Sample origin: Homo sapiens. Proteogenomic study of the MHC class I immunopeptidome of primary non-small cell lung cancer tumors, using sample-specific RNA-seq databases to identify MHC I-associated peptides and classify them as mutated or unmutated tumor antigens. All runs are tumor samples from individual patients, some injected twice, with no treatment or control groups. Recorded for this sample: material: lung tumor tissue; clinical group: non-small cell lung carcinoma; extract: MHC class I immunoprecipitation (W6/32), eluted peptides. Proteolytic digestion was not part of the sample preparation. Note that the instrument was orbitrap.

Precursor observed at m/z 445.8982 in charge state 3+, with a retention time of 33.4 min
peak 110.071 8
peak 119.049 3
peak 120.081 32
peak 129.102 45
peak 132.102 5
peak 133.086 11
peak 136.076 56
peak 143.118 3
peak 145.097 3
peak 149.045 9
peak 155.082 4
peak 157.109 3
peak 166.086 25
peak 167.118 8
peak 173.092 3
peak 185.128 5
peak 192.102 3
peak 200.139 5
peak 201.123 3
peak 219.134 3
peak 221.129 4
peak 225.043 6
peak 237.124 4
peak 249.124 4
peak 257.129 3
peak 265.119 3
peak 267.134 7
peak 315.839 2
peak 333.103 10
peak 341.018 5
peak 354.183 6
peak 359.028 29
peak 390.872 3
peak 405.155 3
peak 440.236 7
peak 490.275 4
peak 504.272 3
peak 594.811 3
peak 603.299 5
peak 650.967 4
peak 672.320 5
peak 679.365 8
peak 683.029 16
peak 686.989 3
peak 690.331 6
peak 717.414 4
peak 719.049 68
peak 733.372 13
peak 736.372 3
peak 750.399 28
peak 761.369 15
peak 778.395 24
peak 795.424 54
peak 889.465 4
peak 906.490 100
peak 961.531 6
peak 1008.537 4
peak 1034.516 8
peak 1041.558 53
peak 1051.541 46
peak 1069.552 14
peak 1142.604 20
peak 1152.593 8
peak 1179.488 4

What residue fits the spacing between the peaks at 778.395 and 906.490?
Peak-to-peak difference 128.095; matches lysine (K), residue mass 128.095.

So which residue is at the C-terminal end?
F, that is, phenylalanine.

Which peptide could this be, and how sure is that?
RRSGYSAKYTF
Estimated confidence: 0.99
Close rivals: none in contention

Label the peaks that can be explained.
120.081,immonium F
136.076,immonium Y
157.109,b(2)^2+
166.086,y(1)
200.139,int(AK)
237.124,int(YT-28)
249.124,y(2)-18
265.119,int(YT)
267.134,y(2)
354.183,b(6)^2+
440.236,b(4)-17
603.299,b(5)-17
690.331,b(6)-17
750.399,a(7)
761.369,b(7)-17
778.395,b(7)
889.465,b(8)-17
906.490,b(8)
1041.558,a(9)
1051.541,b(9)-18
1069.552,b(9)
1152.593,b(10)-18

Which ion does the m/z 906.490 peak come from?
The ion observed at m/z 906.490 is b(8). It represents the first 8 residues (RRSGYSAK), charge 1+.